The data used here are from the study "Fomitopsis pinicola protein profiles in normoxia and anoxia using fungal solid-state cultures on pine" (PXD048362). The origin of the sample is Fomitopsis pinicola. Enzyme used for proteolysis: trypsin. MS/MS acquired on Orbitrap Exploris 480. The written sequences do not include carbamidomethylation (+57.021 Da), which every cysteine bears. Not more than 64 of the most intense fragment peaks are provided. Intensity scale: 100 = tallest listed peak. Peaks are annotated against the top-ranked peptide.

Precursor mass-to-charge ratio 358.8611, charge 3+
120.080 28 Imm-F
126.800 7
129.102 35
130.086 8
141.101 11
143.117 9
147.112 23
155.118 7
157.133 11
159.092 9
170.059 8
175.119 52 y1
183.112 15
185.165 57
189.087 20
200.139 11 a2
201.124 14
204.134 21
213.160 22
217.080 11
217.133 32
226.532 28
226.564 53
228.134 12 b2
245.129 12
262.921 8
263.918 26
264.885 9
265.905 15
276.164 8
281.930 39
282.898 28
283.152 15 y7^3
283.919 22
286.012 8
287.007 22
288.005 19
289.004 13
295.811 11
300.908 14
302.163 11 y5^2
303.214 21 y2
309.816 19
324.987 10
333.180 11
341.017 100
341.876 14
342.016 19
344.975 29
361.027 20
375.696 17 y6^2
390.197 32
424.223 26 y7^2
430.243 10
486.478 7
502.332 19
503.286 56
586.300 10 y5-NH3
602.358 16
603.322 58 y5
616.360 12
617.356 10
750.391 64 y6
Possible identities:
- INPFGNEKR (confidence 99%)
Modified residues: none
Formula: C47H75N15O14
Monoisotopic mass: 1073.5618 Da
Precursor error: -0.3 ppm
Intensity explained: 24%
Bonds covered: 5 of 8
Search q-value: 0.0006
Source protein: Protein kinase domain-containing protein (FOMPIDRAFT_86274, S8EUX0)
Location: 344-352
Residues whose order the peaks leave open: I1-N2, G5-E7